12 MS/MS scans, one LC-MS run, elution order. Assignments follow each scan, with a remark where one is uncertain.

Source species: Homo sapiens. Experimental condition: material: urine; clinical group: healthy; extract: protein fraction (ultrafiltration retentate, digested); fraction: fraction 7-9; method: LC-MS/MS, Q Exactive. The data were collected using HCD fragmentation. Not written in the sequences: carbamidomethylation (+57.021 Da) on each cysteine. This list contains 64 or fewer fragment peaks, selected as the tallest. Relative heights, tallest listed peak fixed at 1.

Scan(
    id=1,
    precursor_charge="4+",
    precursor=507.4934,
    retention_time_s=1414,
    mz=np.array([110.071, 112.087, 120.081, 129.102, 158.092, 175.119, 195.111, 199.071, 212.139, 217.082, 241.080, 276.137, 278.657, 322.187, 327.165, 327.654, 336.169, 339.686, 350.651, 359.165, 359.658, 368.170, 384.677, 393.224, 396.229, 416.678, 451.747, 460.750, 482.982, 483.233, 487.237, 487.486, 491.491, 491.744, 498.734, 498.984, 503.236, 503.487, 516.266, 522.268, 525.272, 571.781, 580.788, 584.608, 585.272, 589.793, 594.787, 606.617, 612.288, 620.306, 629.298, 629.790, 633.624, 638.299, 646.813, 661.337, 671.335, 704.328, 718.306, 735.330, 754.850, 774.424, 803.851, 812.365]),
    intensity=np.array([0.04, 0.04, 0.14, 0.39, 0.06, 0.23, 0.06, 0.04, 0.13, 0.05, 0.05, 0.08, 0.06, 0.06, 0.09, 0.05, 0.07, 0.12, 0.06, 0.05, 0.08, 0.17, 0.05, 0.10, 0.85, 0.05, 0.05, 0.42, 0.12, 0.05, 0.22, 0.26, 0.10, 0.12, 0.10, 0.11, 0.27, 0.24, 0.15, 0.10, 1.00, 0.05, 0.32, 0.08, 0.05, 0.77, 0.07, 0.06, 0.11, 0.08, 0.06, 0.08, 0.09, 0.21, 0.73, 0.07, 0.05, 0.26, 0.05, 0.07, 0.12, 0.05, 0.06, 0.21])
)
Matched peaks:
imm. R-NH3 112.087
imm. F 120.081
y1-NH3 158.092
y1 175.119
int. DT-H2O 199.071
b2-CH4SO 212.139
int. DT 217.082
b2 276.137
y2 322.187
y5++ 339.686
b6-H2O++ 359.165
b6-NH3++ 359.658
b6++ 368.170
y3 393.224
y6++ 396.229
b7-NH3++ 416.678
y7-H2O++ 451.747
y7++ 460.750
parent-CH4SO++++ 491.491
parent-CH4SO++++ isotope 491.744
parent-NH3++++ 503.236
parent-NH3++++ isotope 503.487
y8-H2O++ 516.266
y4 522.268
y8++ 525.272
y9-H2O++ 580.788
y14+++ 584.608
y9++ 589.793
b5 620.306
y15+++ 633.624
y10-NH3++ 638.299
y10++ 646.813
y5-NH3 661.337
b6-CH4SO 671.335
y11++ 704.328
b6-NH3 718.306
b6 735.330
y12++ 754.850
y6-NH3 774.424
y13-NH3++ 803.851
y13++ 812.365
Peptide call: KM(+15.99)KDTDNEEEIREAFR, probability 0.99
Theoretical neutral mass: 2025.9426 Da | Precursor mass error: +0.9 ppm | Source protein: Calmodulin-like protein 3 (CALML3, P27482) | Organism: Homo sapiens | Measured neutral mass: 2025.944 Da

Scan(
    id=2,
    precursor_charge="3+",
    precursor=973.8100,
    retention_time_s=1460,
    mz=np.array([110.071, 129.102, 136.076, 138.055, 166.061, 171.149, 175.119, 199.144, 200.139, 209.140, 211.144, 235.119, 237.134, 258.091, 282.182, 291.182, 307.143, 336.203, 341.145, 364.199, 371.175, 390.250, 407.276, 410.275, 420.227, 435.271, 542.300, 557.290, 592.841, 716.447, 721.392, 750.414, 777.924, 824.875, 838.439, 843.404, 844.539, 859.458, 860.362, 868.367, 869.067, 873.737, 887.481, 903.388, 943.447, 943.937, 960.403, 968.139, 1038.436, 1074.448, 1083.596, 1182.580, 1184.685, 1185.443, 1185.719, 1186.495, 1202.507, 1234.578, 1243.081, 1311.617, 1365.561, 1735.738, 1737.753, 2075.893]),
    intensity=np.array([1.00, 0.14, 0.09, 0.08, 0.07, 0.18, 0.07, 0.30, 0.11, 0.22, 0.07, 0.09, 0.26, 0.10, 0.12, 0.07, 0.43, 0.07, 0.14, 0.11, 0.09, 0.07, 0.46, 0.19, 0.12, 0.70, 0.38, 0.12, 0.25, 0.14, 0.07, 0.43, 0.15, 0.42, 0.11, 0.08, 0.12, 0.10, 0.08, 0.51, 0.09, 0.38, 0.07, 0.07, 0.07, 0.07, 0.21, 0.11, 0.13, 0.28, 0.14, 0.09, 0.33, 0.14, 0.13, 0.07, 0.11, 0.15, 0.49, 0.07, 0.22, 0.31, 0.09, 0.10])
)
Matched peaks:
imm. H 110.071
y1-H2O 129.102
imm. Y 136.076
a2 171.149
b2 199.144
int. AK 200.139
int. VH-CO 209.140
int. PL 211.144
int. HP 235.119
int. VH 237.134
int. PC 258.091
int. PLA 282.182
y2 307.143
int. VVH 336.203
int. PGAD 341.145
int. PCL 371.175
a4 407.276
int. PLAK 410.275
y3 420.227
b4 435.271
y4 557.290
b12++ 592.841
b7 716.447
b14++ 721.392
b15++ 777.924
b8 844.539
b16++ 859.458
y14++ 868.367
y7 903.388
y8 960.403
parent-NH3+++ 968.139
y18++ 1038.436
y9 1074.448
b12 1184.685
y10 1202.507
y22-NH3++ 1234.578
y22++ 1243.081
y23++ 1311.617
y11 1365.561
y14 1735.738
y18 2075.893
Peptide call: VVVHPLAKPGADPCLYQNGGCEHICK, probability 0.99
Theoretical neutral mass: 2918.3990 Da | Precursor mass error: +3.1 ppm | Source protein: Pro-epidermal growth factor (EGF, P01133) | Organism: Homo sapiens | Measured neutral mass: 2918.408 Da

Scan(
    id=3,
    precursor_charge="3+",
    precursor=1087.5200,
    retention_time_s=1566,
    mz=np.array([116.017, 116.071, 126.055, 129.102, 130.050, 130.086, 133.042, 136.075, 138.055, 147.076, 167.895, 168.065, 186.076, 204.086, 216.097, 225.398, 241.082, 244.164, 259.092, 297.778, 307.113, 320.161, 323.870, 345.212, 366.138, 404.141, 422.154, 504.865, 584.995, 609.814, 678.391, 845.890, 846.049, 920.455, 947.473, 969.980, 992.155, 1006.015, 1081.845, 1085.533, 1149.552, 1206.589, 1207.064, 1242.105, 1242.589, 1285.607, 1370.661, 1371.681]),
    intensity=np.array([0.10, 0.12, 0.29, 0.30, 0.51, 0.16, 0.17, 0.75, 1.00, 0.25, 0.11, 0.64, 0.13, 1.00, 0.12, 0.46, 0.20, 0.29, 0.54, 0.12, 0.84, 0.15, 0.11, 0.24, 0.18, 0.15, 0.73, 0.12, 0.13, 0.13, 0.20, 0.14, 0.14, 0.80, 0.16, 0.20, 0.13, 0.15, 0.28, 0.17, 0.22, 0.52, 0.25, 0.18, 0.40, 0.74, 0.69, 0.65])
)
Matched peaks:
y1-H2O 129.102
y1-NH3 130.086
imm. C(cam) 133.042
imm. Y 136.075
b2-H2O 241.082
y2 244.164
b2 259.092
int. YVG 320.161
y3 345.212
b3-H2O 404.141
b3 422.154
y6 678.391
y16++ 920.455
y17++ 969.980
parent-NH3+++ 1081.845
y19++ 1085.533
y20++ 1149.552
y21++ 1206.589
y22++ 1242.105
y23++ 1285.607
y25++ 1370.661
Peptide call: EEYVGLSANQCAVPAKDRVDCGYPHVTPK, probability 0.90
Theoretical neutral mass: 3259.5390 Da | Precursor mass error: -0.3 ppm | Source protein: Trefoil factor 3 (TFF3, Q07654) | Organism: Homo sapiens | Measured neutral mass: 3259.538 Da

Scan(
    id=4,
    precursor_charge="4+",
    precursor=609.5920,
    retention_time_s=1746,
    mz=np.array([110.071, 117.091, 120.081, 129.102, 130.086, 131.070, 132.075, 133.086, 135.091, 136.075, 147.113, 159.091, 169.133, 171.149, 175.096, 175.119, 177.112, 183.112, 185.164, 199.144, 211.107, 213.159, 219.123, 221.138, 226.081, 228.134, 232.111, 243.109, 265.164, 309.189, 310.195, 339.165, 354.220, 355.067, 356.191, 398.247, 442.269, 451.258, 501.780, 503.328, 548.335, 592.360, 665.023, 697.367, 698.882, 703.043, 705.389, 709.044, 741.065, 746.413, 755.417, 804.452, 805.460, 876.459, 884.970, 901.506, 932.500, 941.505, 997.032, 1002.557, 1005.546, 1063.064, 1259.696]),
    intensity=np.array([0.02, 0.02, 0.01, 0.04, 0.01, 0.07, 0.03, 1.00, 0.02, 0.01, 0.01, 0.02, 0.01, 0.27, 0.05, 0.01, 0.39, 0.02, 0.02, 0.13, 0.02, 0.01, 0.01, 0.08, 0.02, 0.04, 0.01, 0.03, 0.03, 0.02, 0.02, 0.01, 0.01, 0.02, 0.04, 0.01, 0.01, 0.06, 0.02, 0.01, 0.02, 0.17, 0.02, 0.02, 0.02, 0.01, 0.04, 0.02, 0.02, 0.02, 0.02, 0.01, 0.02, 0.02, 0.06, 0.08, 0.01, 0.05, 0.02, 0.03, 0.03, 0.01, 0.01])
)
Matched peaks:
imm. H 110.071
y1-H2O 129.102
y1-NH3 130.086
y1 147.113
a2 171.149
b2 199.144
int. LNQ 356.191
y8++ 451.258
y9++ 501.780
y4 503.328
y12++ 698.882
y6 705.389
y19+++ 746.413
y13++ 755.417
y7 804.452
y15-NH3++ 876.459
y15++ 884.970
y8 901.506
y16-H2O++ 932.500
y16++ 941.505
y17-NH3++ 997.032
y9 1002.557
y17++ 1005.546
y11 1259.696
Peptide call: VVLNQLCVLHEKTPVSDRVTK, probability 0.99
Theoretical neutral mass: 2434.3366 Da | Precursor mass error: +0.9 ppm | Source protein: Albumin (ALB, P02768) | Organism: Homo sapiens | Measured neutral mass: 2434.339 Da

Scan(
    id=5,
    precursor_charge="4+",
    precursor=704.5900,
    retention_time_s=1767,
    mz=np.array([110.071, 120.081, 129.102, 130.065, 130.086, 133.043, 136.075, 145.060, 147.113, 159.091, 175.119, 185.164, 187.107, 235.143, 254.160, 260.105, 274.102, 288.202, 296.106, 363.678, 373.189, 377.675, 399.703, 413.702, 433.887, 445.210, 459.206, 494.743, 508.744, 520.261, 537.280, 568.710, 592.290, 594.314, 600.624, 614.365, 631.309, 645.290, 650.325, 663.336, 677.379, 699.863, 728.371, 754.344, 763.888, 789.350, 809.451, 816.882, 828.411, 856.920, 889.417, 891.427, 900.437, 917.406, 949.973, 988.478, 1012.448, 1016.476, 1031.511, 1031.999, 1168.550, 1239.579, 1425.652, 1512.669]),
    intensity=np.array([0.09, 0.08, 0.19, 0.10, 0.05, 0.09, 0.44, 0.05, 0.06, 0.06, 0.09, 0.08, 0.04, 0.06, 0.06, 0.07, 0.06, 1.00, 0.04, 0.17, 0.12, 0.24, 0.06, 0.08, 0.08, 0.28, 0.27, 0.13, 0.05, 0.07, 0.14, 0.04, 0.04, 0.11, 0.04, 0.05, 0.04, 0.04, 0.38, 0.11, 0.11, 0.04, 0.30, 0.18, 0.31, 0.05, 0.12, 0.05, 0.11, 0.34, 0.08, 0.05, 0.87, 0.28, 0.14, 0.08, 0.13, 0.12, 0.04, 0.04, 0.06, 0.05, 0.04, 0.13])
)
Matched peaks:
imm. C(cam) 133.043
imm. Y 136.075
int. SG 145.060
imm. W 159.091
y1 175.119
int. VS 187.107
b2 254.160
int. SGE 274.102
y2 288.202
b6++ 377.675
y10+++ 433.887
b7++ 459.206
b8++ 508.744
y8++ 537.280
b5 594.314
y16+++ 600.624
b11++ 645.290
y10++ 650.325
y11++ 699.863
y12++ 728.371
b6 754.344
y13++ 763.888
y6 789.350
y14++ 828.411
y15++ 856.920
a7 889.417
y16-H2O++ 891.427
y16++ 900.437
b7 917.406
y17++ 949.973
a8 988.478
b8 1016.476
y18++ 1031.511
Peptide call: PRGPWCYVSGEAGVPEKRPCEDLR, probability 0.99
Theoretical neutral mass: 2814.3330 Da | Precursor mass error: -0.7 ppm | Source protein: Phosphoinositide-3-kinase-interacting protein 1 (PIK3IP1, Q96FE7) | Organism: Homo sapiens | Measured neutral mass: 2814.331 Da

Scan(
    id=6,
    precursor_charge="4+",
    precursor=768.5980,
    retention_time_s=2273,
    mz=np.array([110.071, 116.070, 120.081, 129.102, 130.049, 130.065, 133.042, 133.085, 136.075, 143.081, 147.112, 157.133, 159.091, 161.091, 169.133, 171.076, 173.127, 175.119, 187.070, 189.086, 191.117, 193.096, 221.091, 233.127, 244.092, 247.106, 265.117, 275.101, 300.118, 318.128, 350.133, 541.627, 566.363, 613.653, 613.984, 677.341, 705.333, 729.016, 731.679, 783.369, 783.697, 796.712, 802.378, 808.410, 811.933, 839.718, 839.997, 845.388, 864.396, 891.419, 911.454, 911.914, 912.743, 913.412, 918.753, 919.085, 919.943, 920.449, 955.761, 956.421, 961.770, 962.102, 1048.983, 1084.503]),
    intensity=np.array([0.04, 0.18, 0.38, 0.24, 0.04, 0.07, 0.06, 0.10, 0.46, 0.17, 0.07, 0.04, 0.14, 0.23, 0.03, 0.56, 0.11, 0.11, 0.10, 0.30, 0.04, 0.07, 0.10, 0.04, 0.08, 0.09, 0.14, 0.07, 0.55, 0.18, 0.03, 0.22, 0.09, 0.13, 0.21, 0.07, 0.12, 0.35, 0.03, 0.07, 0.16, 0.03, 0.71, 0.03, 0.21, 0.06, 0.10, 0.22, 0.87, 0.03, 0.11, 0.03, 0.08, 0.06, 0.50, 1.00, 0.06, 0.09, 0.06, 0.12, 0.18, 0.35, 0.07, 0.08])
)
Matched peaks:
imm. F 120.081
imm. C(cam) 133.042
imm. Y 136.075
imm. W 159.091
a2 161.091
b2-H2O 171.076
y1 175.119
int. GE 187.070
b2 189.086
int. YG-CO 193.096
int. YG 221.091
int. GEG 244.092
b3-H2O 300.118
b3 318.128
int. EYG 350.133
y14+++ 541.627
y16+++ 613.653
y16+++ isotope 613.984
y12++ 677.341
y18+++ 705.333
y19+++ 729.016
y20+++ 783.369
y20+++ isotope 783.697
y21+++ 802.378
y14++ 811.933
y22+++ 845.388
y23+++ 864.396
y16-NH3++ 911.454
y24+++ 918.753
y24+++ isotope 919.085
y25+++ 961.770
y25+++ isotope 962.102
y18-NH3++ 1048.983
y19-NH3++ 1084.503
Peptide call: STEYGEGYACDTDLRGWYRFVGQGGAR, probability 0.90
Theoretical neutral mass: 3070.3628 Da | Precursor mass error: +0.0 ppm | Source protein: Uromodulin (UMOD, P07911) | Organism: Homo sapiens | Measured neutral mass: 3070.363 Da

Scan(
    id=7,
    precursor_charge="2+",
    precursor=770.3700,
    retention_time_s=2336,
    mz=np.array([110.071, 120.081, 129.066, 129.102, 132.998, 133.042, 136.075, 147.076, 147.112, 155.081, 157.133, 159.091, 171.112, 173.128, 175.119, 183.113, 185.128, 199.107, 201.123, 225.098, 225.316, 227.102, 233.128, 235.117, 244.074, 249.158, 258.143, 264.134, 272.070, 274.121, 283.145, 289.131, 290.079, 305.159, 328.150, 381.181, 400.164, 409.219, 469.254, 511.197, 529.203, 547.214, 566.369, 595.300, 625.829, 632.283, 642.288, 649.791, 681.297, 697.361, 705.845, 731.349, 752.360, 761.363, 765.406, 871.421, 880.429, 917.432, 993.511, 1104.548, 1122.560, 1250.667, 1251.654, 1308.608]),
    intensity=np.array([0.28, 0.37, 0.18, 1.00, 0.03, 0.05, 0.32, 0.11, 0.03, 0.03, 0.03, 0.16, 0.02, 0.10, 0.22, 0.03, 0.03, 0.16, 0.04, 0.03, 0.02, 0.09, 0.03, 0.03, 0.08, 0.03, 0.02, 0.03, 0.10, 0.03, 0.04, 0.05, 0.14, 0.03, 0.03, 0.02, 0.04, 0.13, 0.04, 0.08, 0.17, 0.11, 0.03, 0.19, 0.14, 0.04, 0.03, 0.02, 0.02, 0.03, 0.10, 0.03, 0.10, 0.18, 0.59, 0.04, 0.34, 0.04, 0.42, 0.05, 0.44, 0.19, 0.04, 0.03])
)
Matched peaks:
imm. F 120.081
imm. C(cam) 133.042
imm. W 159.091
int. GL 171.112
y1 175.119
int. KE 258.143
b2-H2O 272.070
int. CK 289.131
b2 290.079
y2-NH3 305.159
b3-H2O 400.164
y3 409.219
b4-H2O 529.203
b4 547.214
y4 595.300
y10++ 625.829
b5-H2O 642.288
y11++ 705.845
parent-H2O++ 761.363
y6 765.406
y7 880.429
y8 993.511
y9-H2O 1104.548
y9 1122.560
y10 1250.667
Peptide call: ECKELDGLWSFR, probability 0.99
Theoretical neutral mass: 1538.7188 Da | Precursor mass error: +4.3 ppm | Source protein: Beta-glucuronidase (GUSB, P08236) | Organism: Homo sapiens | Measured neutral mass: 1538.725 Da

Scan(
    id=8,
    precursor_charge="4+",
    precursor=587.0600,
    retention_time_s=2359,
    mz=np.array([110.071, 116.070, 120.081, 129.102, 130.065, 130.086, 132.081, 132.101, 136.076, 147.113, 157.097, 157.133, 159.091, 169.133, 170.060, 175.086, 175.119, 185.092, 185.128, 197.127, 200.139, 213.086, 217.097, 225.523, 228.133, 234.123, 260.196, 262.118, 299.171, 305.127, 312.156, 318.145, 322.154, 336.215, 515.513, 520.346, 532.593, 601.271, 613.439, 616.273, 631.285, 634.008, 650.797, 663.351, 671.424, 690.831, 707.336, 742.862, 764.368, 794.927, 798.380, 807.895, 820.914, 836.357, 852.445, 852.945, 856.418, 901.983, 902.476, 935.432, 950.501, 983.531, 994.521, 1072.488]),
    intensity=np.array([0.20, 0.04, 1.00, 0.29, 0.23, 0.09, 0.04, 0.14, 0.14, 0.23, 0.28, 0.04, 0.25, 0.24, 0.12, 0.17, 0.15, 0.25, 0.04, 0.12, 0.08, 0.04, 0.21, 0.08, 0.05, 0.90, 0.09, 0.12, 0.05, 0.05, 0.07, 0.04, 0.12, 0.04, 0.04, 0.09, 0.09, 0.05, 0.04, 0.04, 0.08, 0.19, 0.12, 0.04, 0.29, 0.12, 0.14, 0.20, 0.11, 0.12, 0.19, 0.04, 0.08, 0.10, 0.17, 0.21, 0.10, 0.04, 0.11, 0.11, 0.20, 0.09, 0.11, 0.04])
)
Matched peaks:
imm. H 110.071
imm. F 120.081
y1-H2O 129.102
y1-NH3 130.086
y1 147.113
a2 234.123
y2 260.196
b2 262.118
int. PVD 312.156
y4 520.346
y17+++ 634.008
y14++ 794.927
y15++ 852.445
y15++ isotope 852.945
y16++ 901.983
y17++ 950.501
Peptide call: NFPSPVDAAFRQGHN(+0.98)SVFLIK, probability 0.50; NFPSPVDAAFRQ(+0.98)GHNSVFLIK, probability 0.40
Source protein: Hemopexin (HPX, P02790) | Organism: Homo sapiens | Measured neutral mass: 2344.211 Da

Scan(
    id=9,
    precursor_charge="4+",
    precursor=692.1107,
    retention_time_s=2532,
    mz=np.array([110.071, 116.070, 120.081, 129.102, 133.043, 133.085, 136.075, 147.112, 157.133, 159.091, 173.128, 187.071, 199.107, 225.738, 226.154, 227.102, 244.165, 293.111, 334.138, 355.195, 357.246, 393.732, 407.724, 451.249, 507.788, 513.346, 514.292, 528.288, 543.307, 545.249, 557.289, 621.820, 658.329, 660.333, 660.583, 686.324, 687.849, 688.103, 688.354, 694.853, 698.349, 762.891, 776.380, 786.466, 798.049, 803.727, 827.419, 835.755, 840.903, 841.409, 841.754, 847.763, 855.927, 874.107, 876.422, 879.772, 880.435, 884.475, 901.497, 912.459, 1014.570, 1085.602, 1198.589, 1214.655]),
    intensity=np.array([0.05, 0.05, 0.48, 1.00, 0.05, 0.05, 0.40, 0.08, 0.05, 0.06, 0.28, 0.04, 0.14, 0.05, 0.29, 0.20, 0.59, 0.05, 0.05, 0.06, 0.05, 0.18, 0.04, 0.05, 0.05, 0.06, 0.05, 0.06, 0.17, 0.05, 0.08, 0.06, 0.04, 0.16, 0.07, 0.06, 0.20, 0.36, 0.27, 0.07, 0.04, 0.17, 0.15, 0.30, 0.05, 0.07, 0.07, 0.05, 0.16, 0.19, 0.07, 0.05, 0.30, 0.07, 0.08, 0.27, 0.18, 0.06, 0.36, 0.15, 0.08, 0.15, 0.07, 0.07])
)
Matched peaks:
imm. F 120.081
y1-H2O 129.102
imm. C(cam) 133.043
imm. Y 136.075
y1 147.112
int. GE 187.071
int. PE-CO 199.107
b2 226.154
int. PE 227.102
y2 244.165
int. YE 293.111
int. GEF 334.138
b3 355.195
y3 357.246
y6++ 393.732
b7++ 407.724
y7++ 451.249
y8++ 507.788
y4 513.346
b9++ 528.288
y9++ 543.307
int. DCLR 545.249
b5 557.289
parent-NH3++++ 687.849
parent-NH3++++ isotope 688.103
parent-NH3++++ 2nd isotope 688.354
b12++ 694.853
y12++ 762.891
b13++ 776.380
y6 786.466
b20+++ 803.727
y13++ 827.419
b14++ 840.903
b21+++ 841.409
y14++ 855.927
b15++ 876.422
y22+++ 879.772
y7-NH3 884.475
y7 901.497
y15++ 912.459
y8 1014.570
y9 1085.602
y10 1214.655
Peptide call: KPETTKEQLGEFYEALDCLRIPK, probability 0.99
Theoretical neutral mass: 2764.4106 Da | Precursor mass error: +1.1 ppm | Source protein: Alpha-1-acid glycoprotein 1 (ORM1, P02763) | Organism: Homo sapiens | Measured neutral mass: 2764.414 Da

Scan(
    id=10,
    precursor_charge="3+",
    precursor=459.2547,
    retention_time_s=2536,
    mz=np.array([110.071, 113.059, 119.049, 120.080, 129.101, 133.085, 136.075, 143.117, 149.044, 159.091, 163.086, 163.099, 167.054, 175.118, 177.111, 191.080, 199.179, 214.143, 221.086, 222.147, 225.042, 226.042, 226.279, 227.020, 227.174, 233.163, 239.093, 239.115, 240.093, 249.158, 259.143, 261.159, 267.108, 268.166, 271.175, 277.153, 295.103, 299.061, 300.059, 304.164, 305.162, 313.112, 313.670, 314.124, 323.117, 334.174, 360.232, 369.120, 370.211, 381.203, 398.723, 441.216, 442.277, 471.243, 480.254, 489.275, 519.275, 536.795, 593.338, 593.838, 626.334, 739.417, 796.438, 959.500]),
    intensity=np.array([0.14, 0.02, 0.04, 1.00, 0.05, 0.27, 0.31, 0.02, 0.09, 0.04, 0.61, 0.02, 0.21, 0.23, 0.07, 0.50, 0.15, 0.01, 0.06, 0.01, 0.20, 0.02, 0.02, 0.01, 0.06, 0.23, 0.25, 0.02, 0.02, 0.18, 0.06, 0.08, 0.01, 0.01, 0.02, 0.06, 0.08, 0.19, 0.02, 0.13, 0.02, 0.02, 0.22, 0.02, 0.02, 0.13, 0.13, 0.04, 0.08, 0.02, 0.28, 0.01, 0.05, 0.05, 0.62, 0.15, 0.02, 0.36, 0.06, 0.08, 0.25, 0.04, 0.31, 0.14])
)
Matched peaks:
imm. H 110.071
imm. F 120.080
imm. Y 136.075
a1 163.086
y1 175.118
b1 191.080
int. LL-CO 199.179
int. LL 227.174
int. LY-CO 249.158
int. HE 267.108
int. LY 277.153
b2 304.164
y5++ 313.670
int. LYG 334.174
y3 360.232
y6++ 370.211
y7++ 398.723
y8++ 480.254
y4 489.275
y9++ 536.795
y10++ 593.338
y10++ isotope 593.838
y5 626.334
y6 739.417
y7 796.438
y8 959.500
Peptide call: (+43.01)-FLLYGLHEGKR, probability 0.99
Theoretical neutral mass: 1374.7408 Da | Precursor mass error: +1.1 ppm | Measured neutral mass: 1374.742 Da

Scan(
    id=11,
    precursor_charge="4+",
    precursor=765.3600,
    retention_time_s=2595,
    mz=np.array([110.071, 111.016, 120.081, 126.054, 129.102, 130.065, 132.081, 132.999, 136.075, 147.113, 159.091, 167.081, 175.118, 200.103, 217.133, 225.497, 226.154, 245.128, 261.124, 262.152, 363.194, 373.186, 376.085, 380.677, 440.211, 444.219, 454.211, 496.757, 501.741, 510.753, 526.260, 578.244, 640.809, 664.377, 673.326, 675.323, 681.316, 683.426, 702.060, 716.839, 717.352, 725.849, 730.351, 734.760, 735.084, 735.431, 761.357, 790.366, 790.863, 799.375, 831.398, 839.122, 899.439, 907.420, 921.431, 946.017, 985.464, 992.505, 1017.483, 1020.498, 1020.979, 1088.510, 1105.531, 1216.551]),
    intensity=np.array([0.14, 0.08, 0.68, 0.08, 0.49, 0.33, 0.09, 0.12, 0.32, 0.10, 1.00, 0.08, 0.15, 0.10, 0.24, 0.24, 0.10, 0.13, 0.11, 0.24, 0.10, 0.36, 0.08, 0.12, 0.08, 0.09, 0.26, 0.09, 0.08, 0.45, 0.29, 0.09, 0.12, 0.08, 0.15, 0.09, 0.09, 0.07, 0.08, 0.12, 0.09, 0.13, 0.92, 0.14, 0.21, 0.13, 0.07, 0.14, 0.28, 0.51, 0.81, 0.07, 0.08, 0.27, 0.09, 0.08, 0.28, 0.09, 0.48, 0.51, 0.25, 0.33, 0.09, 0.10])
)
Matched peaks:
imm. H 110.071
b2-NH3++ 120.081
imm. Y 136.075
imm. W 159.091
y1 175.118
int. QA 200.103
y2-NH3 245.128
int. PY 261.124
y2 262.152
y3 363.194
b9+++ 373.186
b6++ 380.677
b7++ 454.211
b8-H2O++ 501.741
b8++ 510.753
y4 526.260
int. PYSTE 578.244
b10++ 640.809
y5 673.326
b11-H2O++ 675.323
b12-H2O++ 725.849
y6 730.351
b13-H2O++ 790.366
b13-NH3++ 790.863
b13++ 799.375
y7 831.398
b7 907.420
b15++ 921.431
b16++ 985.464
a8 992.505
y8 1017.483
b8 1020.498
b17++ 1020.979
y9 1088.510
Peptide call: VRDHHDFLPYSTEPFQAWTGFYTSR picked at isotope +1, probability 0.90
Theoretical neutral mass: 3056.4206 Da | Source protein: Epididymis-specific alpha-mannosidase (MAN2B2, Q9Y2E5) | Organism: Homo sapiens | Measured neutral mass: 3057.411 Da (M+1 peak)

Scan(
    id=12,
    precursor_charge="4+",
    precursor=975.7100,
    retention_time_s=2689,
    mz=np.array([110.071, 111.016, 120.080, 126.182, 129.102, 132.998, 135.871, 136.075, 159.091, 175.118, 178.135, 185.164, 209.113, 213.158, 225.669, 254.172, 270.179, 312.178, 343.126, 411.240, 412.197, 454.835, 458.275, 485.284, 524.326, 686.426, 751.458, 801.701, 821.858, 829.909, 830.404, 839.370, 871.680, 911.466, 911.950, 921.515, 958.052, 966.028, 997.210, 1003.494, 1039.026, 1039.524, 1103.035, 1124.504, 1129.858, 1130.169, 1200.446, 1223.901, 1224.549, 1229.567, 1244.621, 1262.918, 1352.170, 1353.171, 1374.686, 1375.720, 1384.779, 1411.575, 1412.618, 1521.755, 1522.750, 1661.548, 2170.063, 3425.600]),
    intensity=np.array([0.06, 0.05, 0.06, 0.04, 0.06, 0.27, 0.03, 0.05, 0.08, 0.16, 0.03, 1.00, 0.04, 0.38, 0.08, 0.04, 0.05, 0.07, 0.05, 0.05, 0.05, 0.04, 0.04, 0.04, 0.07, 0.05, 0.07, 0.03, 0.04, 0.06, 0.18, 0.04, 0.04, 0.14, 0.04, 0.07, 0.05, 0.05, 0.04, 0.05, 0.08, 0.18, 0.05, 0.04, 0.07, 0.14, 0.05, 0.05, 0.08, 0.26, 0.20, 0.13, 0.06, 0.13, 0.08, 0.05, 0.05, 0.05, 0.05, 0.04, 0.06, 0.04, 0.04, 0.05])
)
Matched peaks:
imm. H 110.071
imm. F 120.080
imm. Y 136.075
imm. W 159.091
y1 175.118
a2 185.164
b2 213.158
b3 270.179
y2 312.178
y3 411.240
int. QPW 412.197
y4 524.326
y7 751.458
y14++ 829.909
y14++ isotope 830.404
b14-NH3++ 839.370
y8 911.466
y17++ 1003.494
y18++ 1039.026
y9 1039.524
y19++ 1103.035
y31+++ 1229.567
y21++ 1244.621
y23++ 1352.170
y12 1374.686
b12 1411.575
y13 1521.755
y13 isotope 1522.750
Peptide call: IVGGWECEQHSQPWQAALYHFSTFQCGGILVHR picked at isotope +1, probability 0.60; IVGGWECEQ(+0.98)HSQPWQAALYHFSTFQCGGILVHR, probability 0.25; IVGGWECEQHSQ(+0.98)PWQAALYHFSTFQCGGILVHR, probability 0.05
Source protein: Kallikrein-1 (KLK1, P06870) | Organism: Homo sapiens | Measured neutral mass: 3898.811 Da (M+1 peak)